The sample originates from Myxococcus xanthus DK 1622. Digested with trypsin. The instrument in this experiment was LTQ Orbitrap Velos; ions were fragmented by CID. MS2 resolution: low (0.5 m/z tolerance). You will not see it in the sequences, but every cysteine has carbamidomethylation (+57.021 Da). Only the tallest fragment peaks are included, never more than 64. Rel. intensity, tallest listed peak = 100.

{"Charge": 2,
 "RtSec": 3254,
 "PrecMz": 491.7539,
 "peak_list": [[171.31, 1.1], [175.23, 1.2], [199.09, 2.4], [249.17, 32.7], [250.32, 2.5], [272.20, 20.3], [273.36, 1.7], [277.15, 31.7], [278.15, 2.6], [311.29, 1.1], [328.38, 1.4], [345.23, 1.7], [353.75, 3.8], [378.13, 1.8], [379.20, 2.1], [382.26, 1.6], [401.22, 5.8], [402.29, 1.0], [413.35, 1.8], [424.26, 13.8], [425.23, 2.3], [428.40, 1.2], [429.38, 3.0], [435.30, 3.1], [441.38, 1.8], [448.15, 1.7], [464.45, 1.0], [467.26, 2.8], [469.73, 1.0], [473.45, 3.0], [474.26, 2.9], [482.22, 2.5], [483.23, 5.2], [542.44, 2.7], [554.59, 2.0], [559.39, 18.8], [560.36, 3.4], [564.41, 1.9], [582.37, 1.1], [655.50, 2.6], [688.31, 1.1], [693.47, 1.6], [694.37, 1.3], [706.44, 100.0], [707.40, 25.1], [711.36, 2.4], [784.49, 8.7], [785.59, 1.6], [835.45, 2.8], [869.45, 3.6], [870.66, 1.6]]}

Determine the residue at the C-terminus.
Arginine, written R.

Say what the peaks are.
706.44 [y6], 249.17 [a2], 277.15 [b2], 707.40 [y6 M+1], 272.20 [y2], 559.39 [y5], 424.26 [b3], 401.22 [y3], 353.75 [y6(2+)], 869.45 [y7], 560.36 [y5 M+1], 435.30 [y7(2+)], 467.26 [a4], 711.36 [b6], 425.23 [b3 M+1], 402.29 [y3 M+1]

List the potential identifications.
IYFASEPR
ID confidence: 99%

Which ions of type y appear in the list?
y2, y3, y5, y6 and y7.

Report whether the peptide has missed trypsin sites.
No missed sites.

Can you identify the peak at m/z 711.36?
For m/z 711.36, the assignment is b6: the first 6 residues (IYFASE), charge 1+.

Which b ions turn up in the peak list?
b2, b3 and b6.